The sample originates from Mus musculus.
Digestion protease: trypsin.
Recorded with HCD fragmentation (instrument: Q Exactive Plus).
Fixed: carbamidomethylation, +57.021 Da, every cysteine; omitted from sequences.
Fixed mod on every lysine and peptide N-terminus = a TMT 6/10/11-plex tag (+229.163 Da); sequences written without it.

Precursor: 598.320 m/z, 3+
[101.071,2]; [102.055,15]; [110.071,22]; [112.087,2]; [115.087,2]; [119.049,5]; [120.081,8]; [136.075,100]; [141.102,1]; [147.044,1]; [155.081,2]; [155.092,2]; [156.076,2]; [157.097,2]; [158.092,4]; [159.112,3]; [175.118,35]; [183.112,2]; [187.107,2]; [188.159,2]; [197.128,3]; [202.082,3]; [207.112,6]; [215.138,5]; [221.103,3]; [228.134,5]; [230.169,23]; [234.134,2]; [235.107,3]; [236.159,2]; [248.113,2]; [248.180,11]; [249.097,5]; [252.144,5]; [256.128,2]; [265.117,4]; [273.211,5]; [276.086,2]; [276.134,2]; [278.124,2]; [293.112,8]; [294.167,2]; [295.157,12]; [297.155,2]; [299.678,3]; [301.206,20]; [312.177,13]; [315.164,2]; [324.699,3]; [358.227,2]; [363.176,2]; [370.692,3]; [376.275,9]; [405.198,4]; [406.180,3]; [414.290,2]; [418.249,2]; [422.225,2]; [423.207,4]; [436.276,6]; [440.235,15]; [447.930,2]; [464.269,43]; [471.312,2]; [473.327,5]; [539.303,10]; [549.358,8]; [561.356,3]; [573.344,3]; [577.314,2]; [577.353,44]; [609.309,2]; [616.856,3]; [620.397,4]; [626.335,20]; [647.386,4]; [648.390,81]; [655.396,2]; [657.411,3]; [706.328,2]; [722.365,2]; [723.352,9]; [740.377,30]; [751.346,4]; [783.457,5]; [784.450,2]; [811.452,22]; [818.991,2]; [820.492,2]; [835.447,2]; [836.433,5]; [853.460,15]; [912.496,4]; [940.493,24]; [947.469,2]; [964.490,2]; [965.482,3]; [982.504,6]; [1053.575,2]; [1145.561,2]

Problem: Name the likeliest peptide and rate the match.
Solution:
  AYIAYELNSVQHR - 99%

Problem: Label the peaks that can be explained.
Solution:
immonium Y: 136.075
b4: 648.390
b3: 577.353
b2: 464.269
y1: 175.118
y6: 740.377
b6: 940.493
tag ion: 230.169
b5: 811.452
immonium H: 110.071
y5: 626.335
b1: 301.206
y3: 440.235
y7: 853.460
immonium E: 102.055
y2: 312.177
y4: 539.303
y6-NH3: 723.352
int YE: 293.112
a3: 549.358
a2: 436.276
int AY-CO: 207.112
y8: 982.504
a5: 783.457
y7-NH3: 836.433
int LN: 228.134
a1: 273.211
y3-NH3: 423.207
a6: 912.496
a4: 620.397
y1-NH3: 158.092
int YE-CO: 265.117
y8-NH3: 965.482
int SV-CO: 159.112
int AY: 235.107
int NS: 202.082
y6²⁺: 370.692
immonium Q: 101.071
y9: 1145.561
y6-H2O: 722.365
y3-H2O: 422.225
int LNS-H2O: 297.155
b7: 1053.575
y8-H2O: 964.490
immonium R-NH3: 112.087
y2-H2O: 294.167
y5-NH3: 609.309
y7-H2O: 835.447
int SV: 187.107
int LNS: 315.164

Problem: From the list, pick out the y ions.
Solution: y1, y2, y3, y4, y5, y6, y7, y8 and y9.

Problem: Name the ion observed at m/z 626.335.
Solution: m/z 626.335 is assigned as y5, that is, the last 5 residues (SVQHR), charge 1+.

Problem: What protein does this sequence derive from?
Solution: Acetyl-CoA carboxylase 1 (Acaca, Q5SWU9), residues 1156 to 1168.